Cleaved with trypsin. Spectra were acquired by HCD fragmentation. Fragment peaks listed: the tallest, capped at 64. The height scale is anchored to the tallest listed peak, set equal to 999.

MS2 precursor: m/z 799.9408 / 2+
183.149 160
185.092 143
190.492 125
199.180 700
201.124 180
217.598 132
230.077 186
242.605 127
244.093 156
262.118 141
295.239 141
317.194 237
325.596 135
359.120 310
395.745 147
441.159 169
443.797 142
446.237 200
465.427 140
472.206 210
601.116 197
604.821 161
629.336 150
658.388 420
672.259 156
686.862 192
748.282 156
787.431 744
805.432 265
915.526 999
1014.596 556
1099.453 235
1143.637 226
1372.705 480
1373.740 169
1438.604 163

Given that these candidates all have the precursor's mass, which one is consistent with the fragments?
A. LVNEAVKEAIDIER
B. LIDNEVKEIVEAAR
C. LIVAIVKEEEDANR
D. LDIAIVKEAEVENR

Option B.

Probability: 0.99
Matched peaks: a2 at 199.180, int DN at 230.077, int NE at 244.093, y3 at 317.194, int DNE at 359.120, y4 at 446.237, int IDNE at 472.206, y6 at 658.388, y12++ at 686.862, y7 at 787.431, y8 at 915.526, y9 at 1014.596, y10 at 1143.637, y12 at 1372.705